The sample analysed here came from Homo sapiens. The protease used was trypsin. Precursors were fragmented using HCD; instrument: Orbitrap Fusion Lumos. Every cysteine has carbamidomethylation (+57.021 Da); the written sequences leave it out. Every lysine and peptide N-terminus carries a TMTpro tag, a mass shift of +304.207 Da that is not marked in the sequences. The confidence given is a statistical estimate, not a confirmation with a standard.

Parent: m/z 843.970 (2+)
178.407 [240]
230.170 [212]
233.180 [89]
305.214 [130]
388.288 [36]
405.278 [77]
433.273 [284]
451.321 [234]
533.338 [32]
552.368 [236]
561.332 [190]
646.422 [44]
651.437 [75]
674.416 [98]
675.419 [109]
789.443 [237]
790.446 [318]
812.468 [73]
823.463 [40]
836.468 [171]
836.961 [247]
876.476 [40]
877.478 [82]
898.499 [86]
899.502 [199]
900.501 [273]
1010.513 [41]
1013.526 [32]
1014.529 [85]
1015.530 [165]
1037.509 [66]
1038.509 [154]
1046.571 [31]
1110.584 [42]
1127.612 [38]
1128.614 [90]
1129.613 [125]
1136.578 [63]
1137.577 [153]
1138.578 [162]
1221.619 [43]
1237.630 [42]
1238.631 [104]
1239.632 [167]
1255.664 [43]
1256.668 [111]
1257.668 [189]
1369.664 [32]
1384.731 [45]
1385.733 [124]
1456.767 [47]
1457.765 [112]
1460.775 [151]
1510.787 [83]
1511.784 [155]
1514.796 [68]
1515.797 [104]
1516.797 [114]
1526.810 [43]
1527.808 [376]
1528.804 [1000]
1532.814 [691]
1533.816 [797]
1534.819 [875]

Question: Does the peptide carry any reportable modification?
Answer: Negative.

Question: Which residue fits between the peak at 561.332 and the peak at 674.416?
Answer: The spacing of 113.084 matches leucine or isoleucine (L/I), whose residue mass is 113.084.

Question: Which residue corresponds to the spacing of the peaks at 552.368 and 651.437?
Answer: With a residue mass of 99.068, valine (V) matches the gap of 99.069.

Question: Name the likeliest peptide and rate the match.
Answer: QQLDSCVTK
P(correct): 0.99

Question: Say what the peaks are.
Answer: 433.273 (b1+) | 789.443 (b4+) | 552.368 (y2+) | 451.321 (y1+) | 561.332 (b2+) | 305.214 (tag ion) | 674.416 (b3+) | 898.499 (y5+) | 405.278 (a1+) | 651.437 (y3+) | 646.422 (a3+) | 876.476 (b5+) | 533.338 (a2+) | 1013.526 (y6+)

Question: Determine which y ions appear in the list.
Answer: y1, y2, y3, y5 and y6.

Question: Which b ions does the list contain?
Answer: b1, b2, b3, b4 and b5.

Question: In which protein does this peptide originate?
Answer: Protein FAM136A (FAM136A, Q96C01), residues 105 to 113.